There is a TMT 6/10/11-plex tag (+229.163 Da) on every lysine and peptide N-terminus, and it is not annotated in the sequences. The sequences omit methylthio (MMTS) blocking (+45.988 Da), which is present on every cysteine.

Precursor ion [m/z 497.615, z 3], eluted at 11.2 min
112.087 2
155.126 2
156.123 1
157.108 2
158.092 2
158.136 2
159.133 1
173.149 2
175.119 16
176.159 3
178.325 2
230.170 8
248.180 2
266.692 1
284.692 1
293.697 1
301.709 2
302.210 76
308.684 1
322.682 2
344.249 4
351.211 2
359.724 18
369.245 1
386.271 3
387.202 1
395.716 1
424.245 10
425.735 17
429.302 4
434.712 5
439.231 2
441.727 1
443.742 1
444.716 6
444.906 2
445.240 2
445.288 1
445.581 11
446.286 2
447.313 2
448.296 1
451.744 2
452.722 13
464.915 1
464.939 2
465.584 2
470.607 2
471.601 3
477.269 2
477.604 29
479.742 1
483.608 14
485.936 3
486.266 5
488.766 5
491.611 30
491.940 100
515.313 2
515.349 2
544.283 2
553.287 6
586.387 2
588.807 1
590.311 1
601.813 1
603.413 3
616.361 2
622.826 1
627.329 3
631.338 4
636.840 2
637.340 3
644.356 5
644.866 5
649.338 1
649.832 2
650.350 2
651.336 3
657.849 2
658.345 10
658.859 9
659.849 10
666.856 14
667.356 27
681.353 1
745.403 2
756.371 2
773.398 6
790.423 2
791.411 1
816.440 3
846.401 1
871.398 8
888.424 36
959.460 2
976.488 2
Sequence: REEEDAKR
ID confidence: near certain
Alternatives: none
Chemical formula: C56[13C]8H109N17[15N]2O21; Calculated mass: 1489.8254 Da; Explained intensity: 60%; Backbone bonds with an ion: 7 of 7; Protein: Troponin T, fast skeletal muscle (Tnnt3, Q9QZ47); Protein positions: 142-149; Measured neutral mass: 1489.823 Da; Order taken from the database: none
Fragment assignments: 112.087 is immonium R-NH3, 157.108 is y1-H2O, 158.092 is y1-NH3, 175.119 is y1, 230.170 is whole tag, 266.692 is y2 2+, 293.697 is y3-NH3 2+, 302.210 is y3 2+, 322.682 is b3 2+, 351.211 is y4-NH3 2+, 359.724 is y4 2+, 386.271 is b1, 387.202 is b4 2+, 424.245 is y5 2+, 429.302 is internal-AK, 444.716 is b5 2+, 488.766 is y6 2+, 491.611 is prec-H2O 3+, 491.940 is prec-NH3 3+, 515.313 is b2, 515.349 is y2-NH3, 544.283 is y7-H2O 2+, 553.287 is y7 2+, 586.387 is y3-NH3, 603.413 is y3, 616.361 is a3, 627.329 is b3-NH3, 644.356 is b3, 650.350 is b7-NH3 2+, 658.859 is b7 2+, 745.403 is a4, 756.371 is b4-NH3, 773.398 is b4, 871.398 is b5-NH3, 888.424 is b5, 959.460 is b6

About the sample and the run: The sample originates from Mus musculus. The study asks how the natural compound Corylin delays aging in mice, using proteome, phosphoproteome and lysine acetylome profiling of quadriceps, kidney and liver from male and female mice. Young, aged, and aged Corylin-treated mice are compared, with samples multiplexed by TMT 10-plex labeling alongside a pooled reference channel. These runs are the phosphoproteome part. Sample details: strain: C57BL/6J; material: quadriceps muscle; extract: TiO2 phosphopeptide enrichment (acetyl-lysine flow-through); sex: female; mixed groups: young, aged, aged + Corylin, pooled reference. The enzyme used for digestion was trypsin. Instrument = Orbitrap Fusion Lumos.